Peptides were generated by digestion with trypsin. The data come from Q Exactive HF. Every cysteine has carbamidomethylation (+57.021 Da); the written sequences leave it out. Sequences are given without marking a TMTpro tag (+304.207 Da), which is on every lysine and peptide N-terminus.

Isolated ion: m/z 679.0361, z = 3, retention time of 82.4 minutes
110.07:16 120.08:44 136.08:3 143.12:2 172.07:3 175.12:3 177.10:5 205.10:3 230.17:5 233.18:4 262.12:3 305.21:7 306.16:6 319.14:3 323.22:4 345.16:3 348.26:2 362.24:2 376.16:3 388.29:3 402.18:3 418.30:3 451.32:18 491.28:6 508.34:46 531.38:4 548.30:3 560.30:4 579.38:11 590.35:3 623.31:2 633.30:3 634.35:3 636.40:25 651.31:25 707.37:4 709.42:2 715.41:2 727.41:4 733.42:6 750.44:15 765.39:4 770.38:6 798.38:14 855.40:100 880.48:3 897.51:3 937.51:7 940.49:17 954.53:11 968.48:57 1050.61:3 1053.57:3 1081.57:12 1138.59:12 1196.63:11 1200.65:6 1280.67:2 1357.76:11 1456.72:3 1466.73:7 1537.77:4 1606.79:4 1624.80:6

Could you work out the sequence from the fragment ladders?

The precursor at m/z 679.0361, charge 3+, has a neutral mass of 2034.086 Da.

Series: y; read from: C-terminus; start: water plus a proton (19.018):
y1 451.32: +432.30 = K(+304.21)
y2 508.34: +57.02 = G
y3 579.38: +71.04 = A
y4 636.40: +57.02 = G
y5 750.44: +114.04 = N
y6 897.51: +147.07 = F
y7 954.53: +57.02 = G
Interval from the last y ion to the full peptide (MH+): 1080.56 = residues left unassigned

The b series is read from the N-terminus and starts from a proton (1.007):
b1 362.24: +361.23 = G with the terminal +304.21
b2 491.28: +129.04 = E
b3 651.31: +160.03 = C(+57.02)
b4 798.38: +147.07 = F
b5 855.40: +57.02 = G
b6 968.48: +113.08 = L/I
b7 1081.57: +113.09 = L/I
b8 1138.59: +57.02 = G
b 1456.72: +318.13 = residues left unassigned
Gap between the last b ion and the whole peptide (MH+, less water): 560.36 = a gap that may be K(+304.21) + Q (this step gives no order)

The matching peptide is GECFGLLGFNGAGK; 2034.085 Da is its calculated mass. The masses do not tell L from I, so that choice is not read from the ladders.

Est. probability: 99%
Labelled peaks: y1 (451.32); y2 (508.34); y3 (579.38); y4 (636.40); y5 (750.44); y6 (897.51); y7 (954.53); b1 (362.24); b2 (491.28); b3 (651.31); b4 (798.38); b5 (855.40); b6 (968.48); b7 (1081.57); b8 (1138.59); b11 (1456.72); y5-NH3 (733.42); y6-NH3 (880.48); y7-NH3 (937.51); b3-H2O (633.30); a3 (623.31); a4 (770.38); a6 (940.49); a7 (1053.57); internal NG (172.07); internal FG-CO (177.10); internal FG (205.10); internal FN (262.12); internal GFN (319.14); internal GFNG (376.16); imm F (120.08); tag ion (305.21)